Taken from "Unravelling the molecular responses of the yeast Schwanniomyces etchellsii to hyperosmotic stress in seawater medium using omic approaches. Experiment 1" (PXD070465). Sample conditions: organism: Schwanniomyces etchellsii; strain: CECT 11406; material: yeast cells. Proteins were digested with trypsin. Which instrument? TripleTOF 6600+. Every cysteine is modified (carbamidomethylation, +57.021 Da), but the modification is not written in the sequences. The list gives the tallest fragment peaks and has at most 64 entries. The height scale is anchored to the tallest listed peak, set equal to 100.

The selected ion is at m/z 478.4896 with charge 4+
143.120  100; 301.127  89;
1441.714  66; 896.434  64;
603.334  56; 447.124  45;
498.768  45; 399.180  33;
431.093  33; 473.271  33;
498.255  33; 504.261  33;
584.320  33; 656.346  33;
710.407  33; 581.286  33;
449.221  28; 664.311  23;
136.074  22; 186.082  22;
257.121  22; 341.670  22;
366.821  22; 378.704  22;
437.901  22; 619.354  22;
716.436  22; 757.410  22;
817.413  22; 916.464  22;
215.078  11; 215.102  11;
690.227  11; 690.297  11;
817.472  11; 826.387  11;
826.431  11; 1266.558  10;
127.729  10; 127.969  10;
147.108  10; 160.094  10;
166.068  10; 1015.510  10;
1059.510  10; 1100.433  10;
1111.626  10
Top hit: GIYHLATCVVDYMGRR
Assignment confidence: very likely
PTMs: only the fixed ones | Formula: C83H131N25O23S2 | Theoretical neutral mass: 1909.9291 Da | Bonds covered: 6 of 15 | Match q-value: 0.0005 | Measured neutral mass: 1909.929 Da
Annotated peaks:
143.120  100 a2; 301.127  89 none;
1441.714  66 none; 896.434  64 y7;
603.334  56 none; 447.124  45 none;
498.768  45 none; 399.180  33 y6 2+;
431.093  33 none; 473.271  33 none;
498.255  33 y8 2+; 504.261  33 none;
584.320  33 b5; 656.346  33 none;
710.407  33 none; 581.286  33 none;
449.221  28 none; 664.311  23 y11 2+;
136.074  22 imm. Y; 186.082  22 none;
257.121  22 none; 341.670  22 y5 2+;
366.821  22 none; 378.704  22 b7 2+;
437.901  22 none; 619.354  22 none;
716.436  22 none; 757.410  22 none;
817.413  22 none; 916.464  22 none;
215.078  11 none; 215.102  11 none;
690.227  11 none; 690.297  11 none;
817.472  11 none; 826.387  11 none;
826.431  11 none; 1266.558  10 none;
127.729  10 none; 127.969  10 none;
147.108  10 none; 160.094  10 none;
166.068  10 none; 1015.510  10 b9;
1059.510  10 none; 1100.433  10 none;
1111.626  10 none